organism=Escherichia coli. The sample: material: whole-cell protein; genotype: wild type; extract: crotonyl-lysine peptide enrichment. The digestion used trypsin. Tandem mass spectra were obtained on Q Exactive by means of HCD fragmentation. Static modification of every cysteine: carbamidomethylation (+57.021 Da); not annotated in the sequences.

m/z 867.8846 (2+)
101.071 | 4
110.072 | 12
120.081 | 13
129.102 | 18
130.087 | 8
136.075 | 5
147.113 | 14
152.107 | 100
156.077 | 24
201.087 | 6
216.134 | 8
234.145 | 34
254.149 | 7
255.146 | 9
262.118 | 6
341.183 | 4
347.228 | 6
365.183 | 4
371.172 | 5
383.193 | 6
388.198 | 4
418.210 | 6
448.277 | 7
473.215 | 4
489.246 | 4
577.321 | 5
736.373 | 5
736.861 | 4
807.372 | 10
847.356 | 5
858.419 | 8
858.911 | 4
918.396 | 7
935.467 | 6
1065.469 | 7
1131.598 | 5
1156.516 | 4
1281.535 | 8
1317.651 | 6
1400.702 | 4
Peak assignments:
y1	156.077
y2	255.146
y3	418.210
y4	489.246
y7	847.356
y8	918.396
y9	1065.469
y11	1281.535
b2	201.087
int(GK[+68.0262]S)	341.183
int(EGK[+68.0262]-18)	365.183
int(EGK[+68.0262])	383.193
Imm-H	110.072
Imm-F	120.081
Imm-Y	136.075
Leading candidate: AEGK[+68.0262]SEFAENDAYVH (probable)
Theoretical neutral mass: 1733.7533 Da | Precursor mass error: +0.8 ppm | Intensity explained: 30% | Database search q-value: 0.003 | Species: Escherichia coli | Observed mass: 1733.755 Da | Termini: one end was not made by the enzyme | Residues whose order the peaks leave open: A1-E2, G3-K4, S5-E6, E9-D11